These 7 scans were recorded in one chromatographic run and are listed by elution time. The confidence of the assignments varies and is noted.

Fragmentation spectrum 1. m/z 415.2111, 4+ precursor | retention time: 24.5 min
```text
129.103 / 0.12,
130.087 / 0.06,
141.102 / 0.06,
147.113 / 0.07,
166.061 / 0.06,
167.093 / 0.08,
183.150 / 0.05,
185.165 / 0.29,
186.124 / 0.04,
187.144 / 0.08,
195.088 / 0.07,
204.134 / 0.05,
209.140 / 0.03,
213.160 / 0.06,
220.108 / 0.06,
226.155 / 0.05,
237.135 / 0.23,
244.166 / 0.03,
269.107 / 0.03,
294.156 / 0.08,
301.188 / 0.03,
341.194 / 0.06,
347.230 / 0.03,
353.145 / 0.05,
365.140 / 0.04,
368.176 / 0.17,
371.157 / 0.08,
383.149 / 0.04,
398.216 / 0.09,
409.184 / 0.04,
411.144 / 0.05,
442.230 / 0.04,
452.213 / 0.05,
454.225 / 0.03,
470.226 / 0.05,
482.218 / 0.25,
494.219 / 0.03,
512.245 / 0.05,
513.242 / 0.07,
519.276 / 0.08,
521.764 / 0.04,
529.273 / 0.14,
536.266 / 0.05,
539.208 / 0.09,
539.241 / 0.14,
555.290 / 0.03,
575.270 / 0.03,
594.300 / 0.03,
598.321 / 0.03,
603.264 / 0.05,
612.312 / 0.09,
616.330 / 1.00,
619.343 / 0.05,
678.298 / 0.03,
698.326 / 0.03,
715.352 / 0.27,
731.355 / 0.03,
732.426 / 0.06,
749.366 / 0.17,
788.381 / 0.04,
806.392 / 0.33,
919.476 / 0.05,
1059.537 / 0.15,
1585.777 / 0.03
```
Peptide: VHMNVGTIGHVDH(+57.02)GK
Confidence: 0.70
Observed mass: 1656.815 Da
Peak labels:
ion	m/z
y_1-H2O	129.103
y_1-NH3	130.087
y_1	147.113
y_2-H2O	186.124
y_2	204.134
a_2	209.140
b_2	237.135
internal GHV	294.156
b_3	368.176
internal HMN	383.149
y_3	398.216
internal VDH(+57.02)	409.184
a_4	454.225
b_4	482.218
y_4	513.242
y_5-H2O	594.300
y_5	612.312
y_6-H2O	731.355
y_6	749.366
y_7-H2O	788.381
y_7	806.392
y_8	919.476
y_10-H2O	1059.537

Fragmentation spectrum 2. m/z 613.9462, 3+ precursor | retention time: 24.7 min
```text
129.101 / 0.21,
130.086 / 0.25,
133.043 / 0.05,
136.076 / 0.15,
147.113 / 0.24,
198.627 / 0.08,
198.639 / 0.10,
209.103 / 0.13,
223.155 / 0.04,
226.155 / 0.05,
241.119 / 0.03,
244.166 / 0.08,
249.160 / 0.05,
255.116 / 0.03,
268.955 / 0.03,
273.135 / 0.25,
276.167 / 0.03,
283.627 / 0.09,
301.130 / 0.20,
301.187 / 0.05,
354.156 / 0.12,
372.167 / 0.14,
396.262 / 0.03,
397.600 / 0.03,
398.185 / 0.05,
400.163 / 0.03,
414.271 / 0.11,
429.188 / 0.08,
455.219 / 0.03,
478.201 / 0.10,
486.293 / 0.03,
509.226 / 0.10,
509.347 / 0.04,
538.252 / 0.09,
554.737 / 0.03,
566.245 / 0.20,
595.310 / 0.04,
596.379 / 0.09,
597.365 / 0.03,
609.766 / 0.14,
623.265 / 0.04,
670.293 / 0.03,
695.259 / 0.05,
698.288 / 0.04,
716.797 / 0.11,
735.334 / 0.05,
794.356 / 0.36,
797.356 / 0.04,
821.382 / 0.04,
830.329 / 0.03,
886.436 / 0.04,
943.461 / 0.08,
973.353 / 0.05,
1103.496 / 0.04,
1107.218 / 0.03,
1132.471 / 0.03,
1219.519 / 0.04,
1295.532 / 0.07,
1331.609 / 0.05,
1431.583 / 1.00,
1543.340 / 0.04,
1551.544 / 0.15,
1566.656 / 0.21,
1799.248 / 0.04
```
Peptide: HYAHIDC(+57.02)PGH(+57.02)ADYVK
Confidence: 0.65
Could also be: HYAHID(+57.02)C(+57.02)PGHADYVK (0.10)
Observed mass: 1838.817 Da
Peak labels (first sequence):
ion	m/z
y_1-H2O	129.101
y_1-NH3	130.086
imm(C(cam))	133.043
imm(Y)	136.076
y_1	147.113
internal AH	209.103
b_4++	255.116
a_2	273.135
b_2	301.130
b_3-H2O	354.156
b_3	372.167
b_4	509.226
y_5	595.310
y_10++	609.766
b_10++	623.265
internal PGH(+57.02)ADY	698.288
y_8	943.461
y_9	1103.496
y_11	1331.609
b_12	1431.583

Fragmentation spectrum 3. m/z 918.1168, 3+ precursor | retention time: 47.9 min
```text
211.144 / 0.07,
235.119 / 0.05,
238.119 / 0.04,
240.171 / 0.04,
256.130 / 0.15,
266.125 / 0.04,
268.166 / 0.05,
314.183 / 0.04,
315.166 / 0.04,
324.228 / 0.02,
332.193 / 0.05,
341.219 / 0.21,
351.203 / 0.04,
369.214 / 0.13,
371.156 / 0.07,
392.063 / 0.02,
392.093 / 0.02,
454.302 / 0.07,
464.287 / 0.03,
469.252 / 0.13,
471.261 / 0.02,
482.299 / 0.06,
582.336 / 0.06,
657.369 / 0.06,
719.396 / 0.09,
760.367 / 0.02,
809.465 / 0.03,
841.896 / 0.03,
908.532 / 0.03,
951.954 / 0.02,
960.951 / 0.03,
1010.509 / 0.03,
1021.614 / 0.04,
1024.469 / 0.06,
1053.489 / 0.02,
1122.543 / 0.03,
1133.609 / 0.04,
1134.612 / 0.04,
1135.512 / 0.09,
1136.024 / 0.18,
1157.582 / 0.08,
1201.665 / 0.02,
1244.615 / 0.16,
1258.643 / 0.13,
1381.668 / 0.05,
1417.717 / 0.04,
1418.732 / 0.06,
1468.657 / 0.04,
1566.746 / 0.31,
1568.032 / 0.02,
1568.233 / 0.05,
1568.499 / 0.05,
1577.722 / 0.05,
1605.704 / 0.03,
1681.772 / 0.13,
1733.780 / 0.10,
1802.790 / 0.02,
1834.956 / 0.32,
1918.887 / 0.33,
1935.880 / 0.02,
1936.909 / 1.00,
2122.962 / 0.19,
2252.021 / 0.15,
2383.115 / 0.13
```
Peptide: TGPIIFGEPGTN(+0.98)GQHSFYQHLHQGK at M+1
Confidence: 0.90
Modifications: deamidation on N12
Bonds covered: 15 of 24
Observed mass: 2751.329 Da (M+1 peak)
Peak labels:
ion	m/z
internal PI	211.144
b_3-H2O	238.119
b_3	256.130
internal QH	266.125
internal GPI	268.166
y_3-H2O	314.183
y_3-NH3	315.166
internal PII	324.228
y_3	332.193
a_4	341.219
b_4-H2O	351.203
b_4	369.214
internal PGTN(+0.98)	371.156
a_5	454.302
b_5-H2O	464.287
y_4	469.252
b_5	482.299
y_5	582.336
y_6	719.396
y_8	1010.509
y_18-H2O++	1024.469
y_19-NH3++	1053.489
y_20++	1135.512
y_9	1157.582
y_10	1244.615
y_11	1381.668
y_13	1566.746
b_16-NH3	1577.722
y_14	1681.772
y_17-H2O	1918.887
y_17	1936.909
y_19	2122.962
y_20-H2O	2252.021
y_21	2383.115

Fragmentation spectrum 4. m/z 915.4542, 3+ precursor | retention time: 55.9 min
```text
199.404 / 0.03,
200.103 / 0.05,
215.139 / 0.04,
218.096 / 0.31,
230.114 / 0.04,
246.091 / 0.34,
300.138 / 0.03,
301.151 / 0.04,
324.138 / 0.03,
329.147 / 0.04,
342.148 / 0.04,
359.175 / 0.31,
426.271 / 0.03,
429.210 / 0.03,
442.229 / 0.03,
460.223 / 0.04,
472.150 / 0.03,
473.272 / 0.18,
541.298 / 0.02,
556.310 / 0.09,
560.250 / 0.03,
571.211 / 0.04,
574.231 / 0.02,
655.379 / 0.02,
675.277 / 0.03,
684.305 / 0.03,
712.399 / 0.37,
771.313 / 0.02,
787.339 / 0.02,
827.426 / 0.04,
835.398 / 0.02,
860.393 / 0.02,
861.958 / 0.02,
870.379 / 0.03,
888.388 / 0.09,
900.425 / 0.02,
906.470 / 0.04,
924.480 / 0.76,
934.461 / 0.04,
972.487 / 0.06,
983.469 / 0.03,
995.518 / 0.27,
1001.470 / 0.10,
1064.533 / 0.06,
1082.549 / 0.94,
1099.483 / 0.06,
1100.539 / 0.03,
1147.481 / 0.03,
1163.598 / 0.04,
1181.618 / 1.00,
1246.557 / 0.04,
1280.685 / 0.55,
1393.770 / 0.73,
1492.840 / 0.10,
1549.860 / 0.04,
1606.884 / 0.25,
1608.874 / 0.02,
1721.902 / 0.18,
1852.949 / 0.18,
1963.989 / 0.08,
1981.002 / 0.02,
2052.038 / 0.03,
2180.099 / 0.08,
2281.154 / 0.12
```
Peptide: NMITGAAQMDGGVLVVSAPDGVM(+57.02)PQTK
Confidence: 0.25
Could also be: NMITGAAQMDGGVLVVSAPD(+57.02)GVMPQTK (0.10)
Observed mass: 2743.341 Da
Peak labels (first sequence):
ion	m/z
internal GAA	200.103
a_2	218.096
internal TGA	230.114
b_2	246.091
internal TGAA	301.151
internal DGGV	329.147
b_3-NH3	342.148
b_3	359.175
b_4	460.223
y_4	473.272
y_10	1100.539
b_12	1147.481
b_13	1246.557

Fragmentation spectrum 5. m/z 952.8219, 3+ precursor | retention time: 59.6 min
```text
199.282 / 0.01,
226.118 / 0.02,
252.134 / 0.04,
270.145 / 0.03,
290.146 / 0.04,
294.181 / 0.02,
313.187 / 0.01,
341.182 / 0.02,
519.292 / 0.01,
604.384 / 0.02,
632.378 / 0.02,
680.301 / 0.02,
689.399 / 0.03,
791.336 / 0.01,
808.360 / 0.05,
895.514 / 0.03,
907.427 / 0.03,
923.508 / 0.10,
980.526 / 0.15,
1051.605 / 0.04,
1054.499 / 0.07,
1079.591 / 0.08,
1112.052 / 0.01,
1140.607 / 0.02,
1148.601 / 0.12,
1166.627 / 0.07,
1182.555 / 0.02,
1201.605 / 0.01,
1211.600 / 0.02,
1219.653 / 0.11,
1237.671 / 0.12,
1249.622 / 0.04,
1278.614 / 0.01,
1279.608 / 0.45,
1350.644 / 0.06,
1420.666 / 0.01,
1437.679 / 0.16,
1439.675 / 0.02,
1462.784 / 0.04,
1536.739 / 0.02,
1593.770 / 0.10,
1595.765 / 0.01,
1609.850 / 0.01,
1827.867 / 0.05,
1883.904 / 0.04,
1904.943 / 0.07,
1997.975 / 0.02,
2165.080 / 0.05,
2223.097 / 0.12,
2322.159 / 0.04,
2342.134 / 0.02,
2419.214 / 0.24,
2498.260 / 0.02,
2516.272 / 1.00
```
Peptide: ATPAPPVGPALGPHGVSAPQFVQQFN(+0.98)DR
Confidence: 0.90
Could also be: ATPAPPVGPALGPHGVSAPQFVQQ(+0.98)FNDR (0.05)
Modifications: deamidation on N26
Bonds covered: 18 of 27
Observed mass: 2855.444 Da
Peak labels (first sequence):
ion	m/z
internal PQ	226.118
b_3-H2O	252.134
b_3	270.145
y_2	290.146
internal PPV	294.181
a_4	313.187
b_4	341.182
internal PAPPVG	519.292
y_5	680.301
y_6-NH3	791.336
y_6	808.360
y_7	907.427
y_8	1054.499
y_21++	1112.052
y_9	1182.555
y_23-NH3++	1201.605
y_24-H2O++	1249.622
y_10	1279.608
y_11	1350.644
y_12	1437.679
y_13	1536.739
y_14	1593.770
y_16	1827.867
y_18	1997.975
y_21	2223.097
y_22	2322.159
y_23	2419.214
y_24-H2O	2498.260
y_24	2516.272

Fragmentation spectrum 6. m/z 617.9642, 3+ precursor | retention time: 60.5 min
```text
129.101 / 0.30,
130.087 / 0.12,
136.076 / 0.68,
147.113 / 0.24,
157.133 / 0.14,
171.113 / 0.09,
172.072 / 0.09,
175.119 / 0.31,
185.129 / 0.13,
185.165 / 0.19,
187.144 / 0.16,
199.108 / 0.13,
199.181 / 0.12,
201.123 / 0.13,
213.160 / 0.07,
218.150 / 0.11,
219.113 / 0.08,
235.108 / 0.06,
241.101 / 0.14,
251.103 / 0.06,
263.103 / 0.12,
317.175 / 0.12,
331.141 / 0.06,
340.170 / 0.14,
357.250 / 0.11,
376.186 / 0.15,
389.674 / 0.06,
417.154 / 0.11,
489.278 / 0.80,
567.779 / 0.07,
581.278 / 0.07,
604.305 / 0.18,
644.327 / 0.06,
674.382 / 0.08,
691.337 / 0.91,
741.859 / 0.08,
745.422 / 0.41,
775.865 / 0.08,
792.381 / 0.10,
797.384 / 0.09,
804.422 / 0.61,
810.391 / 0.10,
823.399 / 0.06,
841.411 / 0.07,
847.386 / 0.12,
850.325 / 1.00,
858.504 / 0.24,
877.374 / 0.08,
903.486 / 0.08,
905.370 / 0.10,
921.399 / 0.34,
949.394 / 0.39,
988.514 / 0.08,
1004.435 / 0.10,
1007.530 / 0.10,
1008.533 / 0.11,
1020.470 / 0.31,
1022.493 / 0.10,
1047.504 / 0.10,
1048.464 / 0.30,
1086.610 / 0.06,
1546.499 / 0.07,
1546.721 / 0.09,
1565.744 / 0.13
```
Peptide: GNPTVEVDVVLSDGSLGR, carrying a calcium ion in place of two protons (+37.947 Da) at an undetermined site
Confidence: 0.90
Observed mass: 1850.871 Da
Peak labels:
ion	m/z
internal LG	171.113
b_2	172.072
y_1	175.119
internal VL-CO	185.165
internal PT	199.108
internal TV	201.123
internal VL	213.160
y_5	489.278
y_6	604.305
y_7	691.337
y_14++	741.859
y_15++	792.381
y_8	804.422
b_8	850.325
y_9	903.486
a_9	921.399
b_9	949.394
a_10	1020.470
b_10	1048.464
y_15-H2O	1565.744

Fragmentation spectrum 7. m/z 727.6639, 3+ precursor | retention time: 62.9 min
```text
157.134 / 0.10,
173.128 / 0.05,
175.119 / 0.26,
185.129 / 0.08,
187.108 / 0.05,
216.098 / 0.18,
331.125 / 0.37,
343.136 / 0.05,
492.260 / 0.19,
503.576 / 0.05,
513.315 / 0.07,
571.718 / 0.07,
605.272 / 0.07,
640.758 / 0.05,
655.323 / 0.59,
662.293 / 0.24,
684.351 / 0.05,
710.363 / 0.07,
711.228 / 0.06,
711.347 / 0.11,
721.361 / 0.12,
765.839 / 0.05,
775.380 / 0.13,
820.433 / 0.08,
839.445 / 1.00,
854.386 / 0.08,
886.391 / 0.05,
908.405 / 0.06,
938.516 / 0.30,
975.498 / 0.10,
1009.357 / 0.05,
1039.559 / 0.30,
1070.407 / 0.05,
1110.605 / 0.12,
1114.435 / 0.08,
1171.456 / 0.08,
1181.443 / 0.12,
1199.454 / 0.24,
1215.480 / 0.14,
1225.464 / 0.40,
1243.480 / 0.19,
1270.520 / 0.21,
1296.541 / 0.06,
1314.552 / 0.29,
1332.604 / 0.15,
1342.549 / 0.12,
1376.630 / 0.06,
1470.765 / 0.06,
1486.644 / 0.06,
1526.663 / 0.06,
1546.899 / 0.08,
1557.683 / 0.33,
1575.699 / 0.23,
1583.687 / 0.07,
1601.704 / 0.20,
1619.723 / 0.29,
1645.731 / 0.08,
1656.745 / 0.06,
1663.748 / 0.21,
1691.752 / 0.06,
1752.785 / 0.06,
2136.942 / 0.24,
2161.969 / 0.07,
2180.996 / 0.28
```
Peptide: TNDVAGDGTTTATVLAYSMVR + a calcium ion in place of two protons (+37.947 Da) (site open)
Confidence: 0.90
Observed mass: 2179.970 Da
Peak labels:
ion	m/z
internal LA-CO	157.134
y_1	175.119
internal LA	185.129
b_2	216.098
b_3	331.125
y_4	492.260
y_5	655.323
b_7	711.228
y_7	839.445
y_8	938.516
y_9	1039.559
y_10	1110.605
a_13	1215.480
b_13-H2O	1225.464
b_13	1243.480
a_14	1314.552
b_14	1342.549
y_14	1470.765
b_16	1526.663
y_16-NH3	1663.748
precursor	2180.996

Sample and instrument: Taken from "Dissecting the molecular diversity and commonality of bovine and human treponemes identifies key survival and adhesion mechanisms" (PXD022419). Sample conditions: organism: Treponema phagedenis; material: cell pellet. Proteolysis was carried out with trypsin. MS/MS acquired on Q Exactive.